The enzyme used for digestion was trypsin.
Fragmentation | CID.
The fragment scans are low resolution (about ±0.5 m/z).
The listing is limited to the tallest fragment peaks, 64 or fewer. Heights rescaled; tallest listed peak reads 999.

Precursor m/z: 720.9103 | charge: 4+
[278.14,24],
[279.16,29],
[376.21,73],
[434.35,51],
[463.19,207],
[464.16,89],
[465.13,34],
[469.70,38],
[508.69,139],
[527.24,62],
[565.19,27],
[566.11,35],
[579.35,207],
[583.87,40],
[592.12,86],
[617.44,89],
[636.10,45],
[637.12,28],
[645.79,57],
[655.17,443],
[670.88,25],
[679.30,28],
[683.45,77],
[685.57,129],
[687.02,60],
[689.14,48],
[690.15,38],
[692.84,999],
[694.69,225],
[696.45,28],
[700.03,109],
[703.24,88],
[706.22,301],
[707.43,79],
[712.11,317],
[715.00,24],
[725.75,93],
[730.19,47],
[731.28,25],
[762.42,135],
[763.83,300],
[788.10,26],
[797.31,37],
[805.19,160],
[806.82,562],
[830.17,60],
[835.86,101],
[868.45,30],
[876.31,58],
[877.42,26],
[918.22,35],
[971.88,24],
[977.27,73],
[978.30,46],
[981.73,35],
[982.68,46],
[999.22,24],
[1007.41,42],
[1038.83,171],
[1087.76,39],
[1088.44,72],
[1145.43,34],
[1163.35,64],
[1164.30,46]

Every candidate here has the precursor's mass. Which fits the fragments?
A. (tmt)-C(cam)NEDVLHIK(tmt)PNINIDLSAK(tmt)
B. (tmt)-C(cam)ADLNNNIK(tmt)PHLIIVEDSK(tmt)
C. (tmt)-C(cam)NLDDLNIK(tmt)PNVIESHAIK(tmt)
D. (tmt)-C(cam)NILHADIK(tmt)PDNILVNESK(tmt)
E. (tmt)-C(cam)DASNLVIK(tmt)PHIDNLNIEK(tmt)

Select D ((tmt)-C(cam)NILHADIK(tmt)PDNILVNESK(tmt)). Series b and y, matched ions: 5 for A, 18 for B, 4 for C, 29 for D and 5 for E.

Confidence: 0.99
Interpreted peaks: 376.21: y1, 463.19: y2, 464.16: y2 isotope, 508.69: b9^3+, 579.35: b11^3+, 592.12: y3, 617.44: b12^3+ or b3, 655.17: b13^3+, 679.30: y10^2+, 692.84: b14^3+, 706.22: y4, 725.75: b15^3+, 730.19: b4, 731.28: b4 isotope, 762.42: b9^2+, 763.83: b16^3+, 805.19: y5, 806.82: b17^3+, 835.86: b18^3+, 868.45: b11^2+, 1007.41: y14^2+, 1038.83: b14^2+